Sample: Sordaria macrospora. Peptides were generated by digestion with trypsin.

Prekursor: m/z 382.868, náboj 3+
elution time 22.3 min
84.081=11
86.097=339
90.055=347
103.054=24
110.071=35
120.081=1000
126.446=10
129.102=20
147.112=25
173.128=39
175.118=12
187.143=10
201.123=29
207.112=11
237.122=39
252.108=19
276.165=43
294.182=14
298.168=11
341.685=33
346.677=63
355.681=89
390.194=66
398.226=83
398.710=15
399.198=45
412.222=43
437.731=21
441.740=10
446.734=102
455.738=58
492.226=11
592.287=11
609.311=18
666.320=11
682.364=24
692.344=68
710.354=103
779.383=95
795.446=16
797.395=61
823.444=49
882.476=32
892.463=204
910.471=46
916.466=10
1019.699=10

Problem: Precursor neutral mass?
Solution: It comes to 1145.582 Da, via (m/z − 1.00728) × 3.

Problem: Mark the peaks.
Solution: 90.055 = y1+ +A | 237.122 = y2+ +F | 201.123 = b2+ +IS | 609.311 = b5+ +HRD | 710.354 = b6+ +T | 355.681 = b6++ | 823.444 = b7+ +L | 412.222 = b7++ | 910.471 = b8+ +S | 455.738 = b8++ | 592.287 = b5-NH3+ | 692.344 = b6-H2O+ | 346.677 = b6-H2O++ | 892.463 = b8-H2O+ | 446.734 = b8-H2O++ | 173.128 = a2+ | 682.364 = a6+ | 795.446 = a7+ | 882.476 = a8+ | 86.097 = immonium L/I | 110.071 = immonium H | 120.081 = immonium F

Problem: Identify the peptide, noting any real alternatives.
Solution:
- ISHRDTLSFA 99%

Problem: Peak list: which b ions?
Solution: b2, b5, b6, b7 and b8.